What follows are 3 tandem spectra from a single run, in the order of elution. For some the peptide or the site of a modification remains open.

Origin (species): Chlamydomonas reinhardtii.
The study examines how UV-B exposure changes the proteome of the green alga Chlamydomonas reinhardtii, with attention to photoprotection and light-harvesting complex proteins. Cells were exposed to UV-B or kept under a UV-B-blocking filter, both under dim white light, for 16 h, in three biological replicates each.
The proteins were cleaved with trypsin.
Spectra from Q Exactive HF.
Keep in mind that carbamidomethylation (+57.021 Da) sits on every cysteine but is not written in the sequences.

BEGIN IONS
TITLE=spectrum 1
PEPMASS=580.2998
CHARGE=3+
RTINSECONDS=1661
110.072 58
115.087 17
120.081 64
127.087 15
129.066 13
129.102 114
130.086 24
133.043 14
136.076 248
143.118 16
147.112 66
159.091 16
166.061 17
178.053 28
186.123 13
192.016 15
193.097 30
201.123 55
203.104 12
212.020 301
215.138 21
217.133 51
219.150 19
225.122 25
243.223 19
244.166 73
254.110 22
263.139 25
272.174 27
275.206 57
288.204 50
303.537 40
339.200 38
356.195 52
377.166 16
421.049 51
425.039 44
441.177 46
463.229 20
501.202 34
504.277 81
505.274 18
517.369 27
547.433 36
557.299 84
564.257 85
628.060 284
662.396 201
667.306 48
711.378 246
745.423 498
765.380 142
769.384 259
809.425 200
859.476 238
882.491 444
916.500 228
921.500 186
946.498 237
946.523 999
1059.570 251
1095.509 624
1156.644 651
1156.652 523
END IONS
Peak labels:
m/z 147.112: y1
m/z 275.206: y2
m/z 859.476: y7
m/z 946.523: y8
m/z 1156.652: y10
m/z 129.102: y1-H2O
m/z 130.086: y1-NH3
m/z 193.097: a2
m/z 136.076: imm Y
Candidate: YGSTSSPLSLENDIKK (low, 55%)

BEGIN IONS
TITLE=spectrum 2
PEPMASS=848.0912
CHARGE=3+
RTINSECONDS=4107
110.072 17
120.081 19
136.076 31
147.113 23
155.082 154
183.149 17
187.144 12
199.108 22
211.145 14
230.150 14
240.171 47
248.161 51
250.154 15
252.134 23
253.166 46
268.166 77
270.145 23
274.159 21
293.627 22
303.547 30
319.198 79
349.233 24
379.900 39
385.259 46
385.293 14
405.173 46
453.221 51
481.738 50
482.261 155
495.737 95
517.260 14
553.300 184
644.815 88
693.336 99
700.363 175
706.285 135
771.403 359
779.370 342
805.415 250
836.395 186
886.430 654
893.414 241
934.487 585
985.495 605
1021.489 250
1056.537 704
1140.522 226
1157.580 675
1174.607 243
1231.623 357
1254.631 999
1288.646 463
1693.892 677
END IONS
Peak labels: nothing assigned
Candidate: no reliable match

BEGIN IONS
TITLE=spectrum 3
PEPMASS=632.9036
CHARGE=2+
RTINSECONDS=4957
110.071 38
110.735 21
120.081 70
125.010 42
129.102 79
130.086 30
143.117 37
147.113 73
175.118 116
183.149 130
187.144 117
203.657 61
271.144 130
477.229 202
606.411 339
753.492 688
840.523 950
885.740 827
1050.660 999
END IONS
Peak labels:
m/z 175.118: y1
m/z 753.492: y7
m/z 840.523: y8
m/z 1050.660: y10
m/z 187.144: a2
Candidate: TLPISPAAILLR (fairly high, 90%)